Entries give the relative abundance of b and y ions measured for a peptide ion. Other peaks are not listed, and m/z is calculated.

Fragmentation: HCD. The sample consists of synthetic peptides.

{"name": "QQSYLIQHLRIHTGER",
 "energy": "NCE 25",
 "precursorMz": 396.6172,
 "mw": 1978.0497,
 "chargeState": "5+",
 "mzs": [175.119, 257.124, 300.148, 304.162, 344.156, 361.183, 373.544, 416.230, 434.741, 453.925, 462.231, 491.283, 491.620, 507.220, 545.974, 559.812, 574.985, 599.290, 620.304, 623.842, 680.384, 712.374, 736.926],
 "intensities": [6, 10, 1, 1, 10, 7, 30, 21, 10, 100, 14, 24, 46, 18, 5, 93, 1, 4, 5, 44, 9, 2, 4],
 "label": ["y1+", "b2+", "y5++", "y2+", "b3+", "y3+", "y9+++", "y10+++", "y7++", "y11+++", "y4+", "y8++", "y12+++", "b4+", "y13+++", "y9++", "y14+++", "y5+", "b5+", "y10++", "y11++", "y6+", "y12++"]}

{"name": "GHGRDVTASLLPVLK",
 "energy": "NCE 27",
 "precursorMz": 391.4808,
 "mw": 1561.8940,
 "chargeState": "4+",
 "mzs": [147.113, 195.088, 228.663, 260.197, 359.265, 362.180, 397.699, 441.215, 456.318, 497.757, 569.402, 794.390, 881.422, 994.506],
 "intensities": [27, 6, 45, 45, 15, 11, 24, 84, 100, 27, 6, 6, 31, 3],
 "label": ["y1+", "b2+", "y4++", "y2+", "y3+", "b7++", "b8++", "b9++", "y4+", "b10++", "y5+", "b8+", "b9+", "b10+"]}

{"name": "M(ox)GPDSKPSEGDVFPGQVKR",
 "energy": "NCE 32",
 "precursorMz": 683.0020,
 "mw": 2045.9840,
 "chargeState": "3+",
 "mzs": [175.119, 205.064, 265.674, 294.185, 302.117, 303.214, 342.711, 402.282, 416.245, 417.144, 465.780, 473.203, 504.176, 530.341, 551.804, 559.227, 587.362, 608.761, 632.271, 684.415, 708.367, 729.324, 772.415, 815.931, 831.484, 873.444, 921.971, 930.552, 945.398, 950.482, 1002.420, 1045.579, 1102.600, 1117.447, 1216.515, 1231.643, 1318.675, 1363.583, 1415.728],
 "intensities": [6, 6, 1, 1, 1, 2, 35, 3, 8, 3, 1, 1, 3, 3, 1, 21, 14, 3, 5, 100, 6, 1, 2, 2, 22, 1, 4, 4, 2, 3, 1, 1, 3, 12, 7, 1, 1, 2, 5],
 "label": ["y1+", "b2+", "y4++", "y5++", "b3+", "y2+", "y6++", "y3+", "y7++", "b4+", "y8++", "b9++", "b5+", "y4+", "y10++", "b11++", "y5+", "b12++", "b6+", "y6+", "y13++", "b7+", "y14++", "y15++", "y7+", "y16++", "y17++", "y8+", "b9+", "y18++", "b10+", "y9+", "y10+", "b11+", "b12+", "y11+", "y12+", "b13+", "y13+"]}

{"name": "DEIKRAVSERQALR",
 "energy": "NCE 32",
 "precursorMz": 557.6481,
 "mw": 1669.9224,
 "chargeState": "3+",
 "mzs": [175.119, 245.077, 288.203, 322.204, 358.161, 359.240, 386.725, 430.241, 479.775, 487.299, 515.294, 592.823, 642.357, 656.852, 657.392, 692.371, 713.394, 748.913, 812.462, 1028.537],
 "intensities": [100, 39, 4, 66, 3, 8, 7, 7, 7, 23, 38, 22, 7, 6, 5, 16, 3, 62, 4, 9],
 "label": ["y1+", "b2+", "y2+", "y5++", "b3+", "y3+", "y6++", "y7++", "y8++", "y4+", "y9++", "b10++", "b5+", "b11++", "y11++", "b12++", "b6+", "b13++", "b7+", "b9+"]}

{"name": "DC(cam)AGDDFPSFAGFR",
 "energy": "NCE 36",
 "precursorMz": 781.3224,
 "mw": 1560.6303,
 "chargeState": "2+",
 "mzs": [175.119, 276.065, 322.187, 347.102, 379.209, 391.203, 404.123, 450.246, 519.150, 597.314, 634.177, 684.346, 781.399, 928.468, 1043.495, 1158.521, 1215.543, 1286.580],
 "intensities": [12, 31, 2, 7, 10, 1, 5, 11, 3, 5, 1, 9, 100, 53, 23, 8, 26, 18],
 "label": ["y1+", "b2+", "y2+", "b3+", "y3+", "y7++", "b4+", "y4+", "b5+", "y5+", "b6+", "y6+", "y7+", "y8+", "y9+", "y10+", "y11+", "y12+"]}

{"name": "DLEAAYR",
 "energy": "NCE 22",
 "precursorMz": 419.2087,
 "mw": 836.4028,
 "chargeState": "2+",
 "mzs": [175.119, 229.118, 240.632, 305.153, 338.182, 358.161, 361.695, 409.219, 429.198, 480.257, 500.235, 609.299, 722.383],
 "intensities": [4, 37, 1, 1, 8, 10, 2, 17, 3, 55, 1, 100, 1],
 "label": ["y1+", "b2+", "y4++", "y5++", "y2+", "b3+", "y6++", "y3+", "b4+", "y4+", "b5+", "y5+", "y6+"]}

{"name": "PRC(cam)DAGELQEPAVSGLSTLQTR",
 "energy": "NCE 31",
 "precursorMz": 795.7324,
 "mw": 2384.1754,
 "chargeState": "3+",
 "mzs": [175.119, 254.161, 276.167, 393.664, 404.225, 450.206, 514.235, 517.309, 529.219, 578.756, 600.256, 615.346, 618.357, 627.283, 657.277, 662.801, 705.389, 712.335, 786.320, 818.473, 875.495, 899.404, 962.527, 1027.463, 1061.595, 1132.632, 1156.505, 1229.685, 1324.595, 1358.727, 1423.663],
 "intensities": [11, 5, 7, 16, 9, 16, 25, 7, 9, 32, 7, 32, 15, 19, 5, 19, 49, 3, 51, 15, 50, 35, 100, 30, 31, 14, 62, 68, 6, 8, 3],
 "label": ["y1+", "b2+", "y2+", "b7++", "y3+", "b8++", "b9++", "y4+", "b4+", "b10++", "b5+", "y12++", "y5+", "b11++", "b6+", "b12++", "y6+", "b13++", "b7+", "y7+", "y8+", "b8+", "y9+", "b9+", "y10+", "y11+", "b10+", "y12+", "b12+", "y13+", "b13+"]}

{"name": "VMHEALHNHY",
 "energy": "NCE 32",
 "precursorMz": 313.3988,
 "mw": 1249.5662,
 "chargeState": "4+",
 "mzs": [182.081, 285.625, 319.140, 340.826, 342.167, 377.685, 433.183, 442.206, 510.736, 568.255, 570.242, 683.326, 754.363, 883.406],
 "intensities": [86, 51, 100, 77, 13, 7, 68, 6, 27, 4, 47, 15, 23, 15],
 "label": ["y1+", "y4++", "y2+", "y8+++", "y5++", "y6++", "y3+", "y7++", "y8++", "b5+", "y4+", "y5+", "y6+", "y7+"]}